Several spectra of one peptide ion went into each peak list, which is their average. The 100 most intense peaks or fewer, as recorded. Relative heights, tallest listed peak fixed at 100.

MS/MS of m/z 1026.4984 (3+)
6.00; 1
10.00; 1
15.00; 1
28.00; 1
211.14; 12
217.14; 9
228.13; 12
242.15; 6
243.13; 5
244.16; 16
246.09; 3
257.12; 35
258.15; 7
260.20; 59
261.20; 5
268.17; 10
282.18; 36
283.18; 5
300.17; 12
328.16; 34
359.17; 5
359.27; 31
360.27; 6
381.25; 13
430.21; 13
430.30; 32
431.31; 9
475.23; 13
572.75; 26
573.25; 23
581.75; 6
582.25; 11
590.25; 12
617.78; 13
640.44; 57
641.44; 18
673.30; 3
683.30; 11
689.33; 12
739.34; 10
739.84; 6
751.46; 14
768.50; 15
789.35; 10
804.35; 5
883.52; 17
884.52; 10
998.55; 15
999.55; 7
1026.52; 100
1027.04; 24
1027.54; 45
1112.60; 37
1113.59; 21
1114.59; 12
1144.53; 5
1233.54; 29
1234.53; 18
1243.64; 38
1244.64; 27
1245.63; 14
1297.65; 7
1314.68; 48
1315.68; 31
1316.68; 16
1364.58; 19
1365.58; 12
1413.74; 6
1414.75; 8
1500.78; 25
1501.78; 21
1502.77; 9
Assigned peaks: {"260.20": "y2", "359.27": "y3", "430.30": "y4", "640.44": "y6", "768.50": "y7", "883.52": "y8", "998.55": "y9", "257.12": "b3", "328.16": "b4", "475.23": "b5", "590.25": "b6", "689.33": "b7", "804.35": "b8", "1233.54": "b13", "1364.58": "b14", "751.46": "y7-NH3", "1297.65": "y12-H2O", "300.17": "a4", "211.14": "internal PI", "258.15": "internal SVA", "282.18": "internal PIA", "381.25": "internal PIAV", "261.20": "y2 isotope", "283.18": "internal PIA isotope", "360.27": "y3 isotope", "431.31": "y4 isotope", "641.44": "y6 isotope", "884.52": "y8 isotope", "999.55": "y9 isotope", "1234.53": "b13 isotope", "1365.58": "b14 isotope"}
Best candidate: AANAFDVDGETAAMLVSVAMN[Deamidated]DDQPIAVLK, 0.65; AAN[Deamidated]AFDVDGETAAMLVSVAMNDDQPIAVLK, 0.35
Too few site-determining ions to place the modification firmly.
From protein: Multiphosphoryl transfer protein (fruB, P69811) | Protein positions: 220-249 | Organism: Escherichia coli

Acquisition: The sample derives from Escherichia coli. Ion dissociation was performed by HCD.